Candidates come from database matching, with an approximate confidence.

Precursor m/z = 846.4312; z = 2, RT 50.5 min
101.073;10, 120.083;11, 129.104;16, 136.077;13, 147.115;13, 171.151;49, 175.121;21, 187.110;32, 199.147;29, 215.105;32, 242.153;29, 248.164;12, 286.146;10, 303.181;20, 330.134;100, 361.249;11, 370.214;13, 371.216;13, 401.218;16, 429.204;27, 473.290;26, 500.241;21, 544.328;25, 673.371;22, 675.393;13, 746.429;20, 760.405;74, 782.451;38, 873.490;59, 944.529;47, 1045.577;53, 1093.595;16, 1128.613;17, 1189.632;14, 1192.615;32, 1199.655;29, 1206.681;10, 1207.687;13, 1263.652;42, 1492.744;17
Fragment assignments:
m/z 101.073: immonium Q
m/z 175.121: y(1)
m/z 187.110: a(2)
m/z 215.105: b(2)
m/z 242.153: internal IQ
m/z 286.146: internal DVA
m/z 303.181: y(2)
m/z 330.134: b(3)
m/z 370.214: internal AGIQ
m/z 429.204: b(4)
m/z 473.290: y(4)
m/z 500.241: b(5)
m/z 544.328: y(5)
m/z 673.371: y(6)
m/z 760.405: y(7)
m/z 873.490: y(8)
m/z 944.529: y(9)
m/z 1045.577: y(10)
m/z 1128.613: y(11)-CH4SO
m/z 1192.615: y(11)
m/z 1199.655: y(12)-CH4SO
m/z 1263.652: y(12)
Best candidate: DVDVAM(ox)TALSEAGIQR (99%)
PTMs: oxidation on M6 | Molecular formula: C69H118N20O27S | Monoisotopic mass: 1690.8196 Da | Precursor error: +16.7 ppm | Matched intensity: 70% | Source protein: Malonyl CoA-acyl carrier protein transacylase (C122C_0884, A0A9Q3SWZ6) | Taxon: Leuconostoc gasicomitatum | Order taken from the database: D1-V2, G13-I14
Probably mixed in: VVSDTSENIAWQLTK/2 at m/z 845.95, with y(1) 147.115, b(2) 199.147, y(2) 248.164, y(3) 361.249, y(5) 675.393, y(6) 746.429, y(10) 1189.632, y(13) 1492.744

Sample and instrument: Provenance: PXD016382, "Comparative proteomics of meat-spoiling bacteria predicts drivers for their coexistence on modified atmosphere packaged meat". Proteins were digested with trypsin. Data were collected with HCD fragmentation on Q Exactive HF-X.